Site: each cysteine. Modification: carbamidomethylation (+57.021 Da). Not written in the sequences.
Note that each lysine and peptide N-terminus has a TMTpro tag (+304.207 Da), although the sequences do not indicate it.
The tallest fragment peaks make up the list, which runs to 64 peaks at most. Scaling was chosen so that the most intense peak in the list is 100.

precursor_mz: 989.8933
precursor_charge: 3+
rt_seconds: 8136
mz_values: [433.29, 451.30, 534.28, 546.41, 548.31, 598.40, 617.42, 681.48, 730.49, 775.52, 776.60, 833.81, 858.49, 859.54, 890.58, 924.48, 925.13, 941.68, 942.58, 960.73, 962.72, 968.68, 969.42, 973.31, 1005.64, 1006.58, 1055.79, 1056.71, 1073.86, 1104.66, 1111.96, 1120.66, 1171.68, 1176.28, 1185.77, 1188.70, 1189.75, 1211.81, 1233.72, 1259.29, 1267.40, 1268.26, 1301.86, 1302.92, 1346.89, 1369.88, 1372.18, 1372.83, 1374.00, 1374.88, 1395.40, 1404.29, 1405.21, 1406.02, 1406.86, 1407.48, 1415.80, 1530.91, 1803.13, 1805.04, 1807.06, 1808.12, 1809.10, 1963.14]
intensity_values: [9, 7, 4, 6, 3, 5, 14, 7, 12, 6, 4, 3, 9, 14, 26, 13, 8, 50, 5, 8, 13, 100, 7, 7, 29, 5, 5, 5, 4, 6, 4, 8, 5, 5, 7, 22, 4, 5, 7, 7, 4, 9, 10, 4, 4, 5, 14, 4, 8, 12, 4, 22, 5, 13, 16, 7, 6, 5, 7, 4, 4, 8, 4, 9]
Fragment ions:
y1 +K 451.30
y2 +M(ox) 598.40
y5 +PYF 1005.64
y6 +D 1120.66
y14^2 1176.28
y15^2 +A 1211.81
y16^2 +L 1268.26
b1 +Q 433.29
b2 +L 546.41
b3 +A 617.42
b4 +L 730.49
b5 +E 859.54
b6 +T 960.73
b8 +ID 1188.70
b9 +I 1301.86
b10 +N 1415.80
b11^2 +K 924.48
b12 +D 1963.14
b15^2 +PYF 1185.77
b7-17 1056.71
b8-17 1171.68
y9^2 or y4-18 890.58
y5 isotope 1006.58
b8 isotope 1189.75
b9 isotope 1302.92
ID: QLALETIDINKDPYFM(ox)K (secure, 99%)
PTMs: oxidation on M16 | Formula: C117[13C]21H222N24[15N]6O38S | Precursor error: -0.9 ppm | Explained intensity: 37% | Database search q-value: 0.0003 | Protein match: Splicing factor 3A subunit 2 (SF3A2, Q15428) | Position in protein: 32-48 | Organism: Homo sapiens | Observed mass: 2966.658 Da | Order not shown by the fragments: I7-D8, P13-F15

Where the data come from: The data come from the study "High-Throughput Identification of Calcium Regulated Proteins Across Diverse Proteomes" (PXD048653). Source organism: Homo sapiens. Sample conditions: strain: HEK293T; material: cell lysate, soluble fraction after heating; treatment: thermal gradient 42-62 °C (PISA); fraction: 2. Digestion protease: trypsin. Tandem mass spectra were obtained on Orbitrap Eclipse by means of CID fragmentation. Low-resolution MS/MS; allow 0.5 m/z on fragment masses.